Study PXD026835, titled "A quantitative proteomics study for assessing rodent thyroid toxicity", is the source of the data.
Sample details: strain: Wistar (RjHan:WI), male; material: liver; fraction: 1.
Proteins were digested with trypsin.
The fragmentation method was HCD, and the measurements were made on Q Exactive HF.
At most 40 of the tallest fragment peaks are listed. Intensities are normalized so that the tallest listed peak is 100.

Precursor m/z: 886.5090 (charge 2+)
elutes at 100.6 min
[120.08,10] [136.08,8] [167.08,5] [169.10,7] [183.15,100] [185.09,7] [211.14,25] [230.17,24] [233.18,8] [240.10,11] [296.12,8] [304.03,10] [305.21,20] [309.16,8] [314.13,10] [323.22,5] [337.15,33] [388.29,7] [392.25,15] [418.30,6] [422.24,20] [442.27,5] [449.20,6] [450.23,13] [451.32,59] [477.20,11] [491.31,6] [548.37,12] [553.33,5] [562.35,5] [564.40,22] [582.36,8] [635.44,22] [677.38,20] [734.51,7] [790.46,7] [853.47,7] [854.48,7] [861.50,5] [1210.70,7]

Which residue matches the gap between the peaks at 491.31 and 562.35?
The interval measures 71.04 and matches alanine (A), residue mass 71.04.

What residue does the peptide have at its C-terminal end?
Lysine, symbol K.

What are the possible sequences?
{"[TMTpro]-SVADLAESIMK[TMTpro]": "99%"}

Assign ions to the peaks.
tag ion 305.21, b(1) 392.25, y(1) 451.32, b(2) 491.31, b(3) 562.35, y(2) 582.36, b(4) 677.38, b(5) 790.46, b(6) 861.50